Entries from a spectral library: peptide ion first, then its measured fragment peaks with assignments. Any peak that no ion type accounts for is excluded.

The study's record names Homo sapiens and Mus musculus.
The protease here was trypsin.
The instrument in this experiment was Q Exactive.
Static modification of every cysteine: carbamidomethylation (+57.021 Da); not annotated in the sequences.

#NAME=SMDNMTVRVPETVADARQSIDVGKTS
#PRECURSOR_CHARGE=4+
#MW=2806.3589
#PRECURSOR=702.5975
           #           mz       height        label
===================================================
           1      207.097          350           y2
           2      219.080          630           b2
           3      285.192          137      int VGK
           4      334.107          258           b3
           5      335.192          198           y3
           6      392.214          260           y4
           7      448.152          168           b4
           8      468.208          131         b8^2
           9      491.282          484           y5
          10      581.316          547        y11^2
          11      674.347          198        y13^2
          12      743.733          345        y21^3
          13      744.065          527    y21^3 13C
          14      774.404          153        y15^2
          15      787.410          235        y22^3
          16      825.427          145        y23^3
          17      863.769          424        y24^3
          18      864.102          999    y24^3 13C
          19      887.451          267        y17^2
          20      887.952          426    y17^2 13C
          21     1034.483          225           b9
Confidence: high, 99%

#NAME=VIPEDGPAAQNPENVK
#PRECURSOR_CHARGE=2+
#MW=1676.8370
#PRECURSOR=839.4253
           #           mz       height        label
===================================================
           1      147.113          119           y1
           2      185.165          159           a2
           3      199.108          138    int PE-28
           4      227.102          105       int PE
           5      342.130          278      int PED
           6      360.223          110           y3
           7      399.150          109     int PEDG
           8      586.319          267           y5
           9      700.363          151           y6
          10      724.341          138     y14-18^2
          11      733.348          999        y14^2
          12      828.419          116           y7
          13     1067.555          125          y10
          14     1124.563          177          y11
          15     1125.575          181      y11 13C
          16     1239.605          162          y12
          17     1465.672          243          y14
Confidence: high, 99%

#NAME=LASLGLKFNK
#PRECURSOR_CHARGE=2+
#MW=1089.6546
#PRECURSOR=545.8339
           #           mz       height        label
===================================================
           1       84.081          268     imm K-17
           2       86.097          999      imm L/I
           3       87.056           49        imm N
           4      101.107           37        imm K
           5      120.081          136        imm F
           6      129.102          653        y1-18
           7      130.086          107        y1-17
           8      147.112          143           y1
           9      157.133          229           a2
          10      185.128          205           b2
          11      254.149           57        b3-18
          12      261.156           39           y2
          13      272.159           86           b3
          14      408.222           37           y3
          15      453.772           89         y8^2
          16      489.294           66         y9^2
          17      536.319           58           y4
          18      706.423          156           y6
          19      819.506           44           y7
          20      906.537          119           y8
          21      977.573           49           y9
Confidence: high, 99%